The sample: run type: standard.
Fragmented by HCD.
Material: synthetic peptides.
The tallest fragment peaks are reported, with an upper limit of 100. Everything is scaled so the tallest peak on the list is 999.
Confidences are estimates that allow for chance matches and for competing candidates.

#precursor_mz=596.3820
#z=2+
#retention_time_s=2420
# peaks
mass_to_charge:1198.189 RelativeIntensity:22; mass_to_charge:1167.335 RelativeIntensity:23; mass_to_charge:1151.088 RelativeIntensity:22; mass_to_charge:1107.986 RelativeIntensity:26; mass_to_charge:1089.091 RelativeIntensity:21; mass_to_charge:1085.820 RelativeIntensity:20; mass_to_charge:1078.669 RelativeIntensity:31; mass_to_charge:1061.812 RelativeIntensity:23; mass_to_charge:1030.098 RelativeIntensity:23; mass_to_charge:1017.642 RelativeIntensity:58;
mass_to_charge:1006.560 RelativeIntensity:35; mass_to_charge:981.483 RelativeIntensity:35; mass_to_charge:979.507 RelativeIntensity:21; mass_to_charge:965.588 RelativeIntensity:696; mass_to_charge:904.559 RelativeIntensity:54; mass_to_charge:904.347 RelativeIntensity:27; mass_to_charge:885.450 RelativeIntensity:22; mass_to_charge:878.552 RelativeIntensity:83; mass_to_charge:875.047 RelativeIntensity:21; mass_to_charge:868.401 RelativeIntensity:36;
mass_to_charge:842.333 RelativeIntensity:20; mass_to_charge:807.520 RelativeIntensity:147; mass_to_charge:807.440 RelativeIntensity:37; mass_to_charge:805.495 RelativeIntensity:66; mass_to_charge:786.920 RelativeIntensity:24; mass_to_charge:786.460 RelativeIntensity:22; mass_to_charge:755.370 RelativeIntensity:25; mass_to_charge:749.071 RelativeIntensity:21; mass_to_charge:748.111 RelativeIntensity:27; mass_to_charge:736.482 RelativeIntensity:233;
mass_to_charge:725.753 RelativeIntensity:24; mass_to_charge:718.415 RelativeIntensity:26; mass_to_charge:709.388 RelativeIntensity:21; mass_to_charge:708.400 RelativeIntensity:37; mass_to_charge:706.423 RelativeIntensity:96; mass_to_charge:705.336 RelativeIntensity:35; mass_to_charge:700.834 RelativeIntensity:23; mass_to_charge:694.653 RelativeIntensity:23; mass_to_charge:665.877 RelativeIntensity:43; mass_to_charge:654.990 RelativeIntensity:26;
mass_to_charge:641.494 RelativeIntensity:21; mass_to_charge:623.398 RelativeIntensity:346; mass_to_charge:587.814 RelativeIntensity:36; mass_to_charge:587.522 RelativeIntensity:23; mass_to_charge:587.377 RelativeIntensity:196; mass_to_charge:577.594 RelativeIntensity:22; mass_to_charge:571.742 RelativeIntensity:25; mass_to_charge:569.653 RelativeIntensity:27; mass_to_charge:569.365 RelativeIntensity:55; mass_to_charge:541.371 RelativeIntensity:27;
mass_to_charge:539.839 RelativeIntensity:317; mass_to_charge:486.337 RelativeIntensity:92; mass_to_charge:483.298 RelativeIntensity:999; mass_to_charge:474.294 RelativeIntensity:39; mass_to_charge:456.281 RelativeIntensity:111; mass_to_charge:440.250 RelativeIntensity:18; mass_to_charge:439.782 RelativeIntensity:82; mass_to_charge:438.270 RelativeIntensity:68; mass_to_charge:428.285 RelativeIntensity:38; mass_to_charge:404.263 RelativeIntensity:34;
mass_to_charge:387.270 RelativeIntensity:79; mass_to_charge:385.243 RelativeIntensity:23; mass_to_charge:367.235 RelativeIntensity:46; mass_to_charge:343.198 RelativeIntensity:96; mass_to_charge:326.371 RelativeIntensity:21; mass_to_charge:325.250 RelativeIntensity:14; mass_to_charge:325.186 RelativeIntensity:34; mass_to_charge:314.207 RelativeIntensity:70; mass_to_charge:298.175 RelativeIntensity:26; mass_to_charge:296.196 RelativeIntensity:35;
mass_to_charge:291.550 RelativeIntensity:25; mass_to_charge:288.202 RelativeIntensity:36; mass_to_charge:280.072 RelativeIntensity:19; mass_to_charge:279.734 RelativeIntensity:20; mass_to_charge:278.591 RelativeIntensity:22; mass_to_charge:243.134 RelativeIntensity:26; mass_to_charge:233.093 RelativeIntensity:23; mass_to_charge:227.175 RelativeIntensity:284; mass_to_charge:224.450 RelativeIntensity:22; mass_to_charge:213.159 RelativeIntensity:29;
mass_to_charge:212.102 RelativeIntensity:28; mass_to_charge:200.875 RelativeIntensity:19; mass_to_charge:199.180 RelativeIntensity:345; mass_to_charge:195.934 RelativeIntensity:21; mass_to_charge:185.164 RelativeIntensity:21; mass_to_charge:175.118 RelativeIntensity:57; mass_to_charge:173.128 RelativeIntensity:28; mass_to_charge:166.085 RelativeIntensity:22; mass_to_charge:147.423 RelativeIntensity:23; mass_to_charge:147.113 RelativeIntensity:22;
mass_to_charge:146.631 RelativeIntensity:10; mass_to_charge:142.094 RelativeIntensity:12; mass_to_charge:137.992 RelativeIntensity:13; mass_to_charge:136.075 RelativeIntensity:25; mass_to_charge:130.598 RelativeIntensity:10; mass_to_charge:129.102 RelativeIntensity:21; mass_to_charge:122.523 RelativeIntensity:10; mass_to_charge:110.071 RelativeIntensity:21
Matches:
1. ILSAALHVVLR (99%)
Theoretical neutral mass: 1190.7499 Da
Share of listed intensity explained: 77%
Precursor neutral mass: 1190.749 Da
Identified fragments: 110.07 = imm H, 175.12 = y1, 185.16 = internal VL-CO, 199.18 = a2, 213.16 = internal VL, 227.18 = b2, 288.20 = y2, 296.20 = b3-H2O, 314.21 = b3, 343.20 = internal LSAA, 367.24 = b4-H2O, 385.24 = b4, 387.27 = y3, 404.26 = y7^2, 428.29 = a5, 438.27 = b5-H2O, 439.78 = y8^2, 456.28 = b5, 474.29 = y9-H2O^2, 483.30 = y9^2, 486.34 = y4, 539.84 = y10^2, 541.37 = a6, 569.37 = b6, 587.38 = p-H2O^2, 623.40 = y5, 706.42 = b7, 736.48 = y6, 805.50 = b8, 807.52 = y7, 878.55 = y8, 904.56 = b9, 965.59 = y9, 1017.64 = b10, 1078.67 = y10